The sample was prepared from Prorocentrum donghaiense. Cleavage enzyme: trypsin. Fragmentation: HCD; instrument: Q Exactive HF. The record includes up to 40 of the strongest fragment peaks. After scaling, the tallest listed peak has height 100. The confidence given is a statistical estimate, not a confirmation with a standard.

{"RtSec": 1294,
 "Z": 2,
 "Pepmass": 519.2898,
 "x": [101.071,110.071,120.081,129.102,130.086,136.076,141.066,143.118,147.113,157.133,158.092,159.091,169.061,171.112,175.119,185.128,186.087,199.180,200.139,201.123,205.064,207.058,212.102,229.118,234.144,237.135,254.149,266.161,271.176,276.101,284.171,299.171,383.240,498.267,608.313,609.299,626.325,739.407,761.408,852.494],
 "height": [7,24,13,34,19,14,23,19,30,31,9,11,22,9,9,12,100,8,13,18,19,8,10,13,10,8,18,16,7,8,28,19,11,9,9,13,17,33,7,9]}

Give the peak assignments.
147.113 → y1 +K
284.171 → y2 +H
383.240 → y3 +V
498.267 → y4 +D
626.325 → y5 +Q
739.407 → y6 +L
852.494 → y7 +I
186.087 → b2 +AN
299.171 → b3 +I
129.102 → y1-18
130.086 → y1-17
266.161 → y2-18
608.313 → y5-18
609.299 → y5-17
169.061 → b2-17
158.092 → a2
271.176 → a3
237.135 → internal VH
101.071 → imm Q
110.071 → imm H

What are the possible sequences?
ANILQDVHK
Confidence: 99%
Competing matches: none

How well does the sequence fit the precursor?
The computed m/z is 519.2905; the error is therefore -1.4 ppm.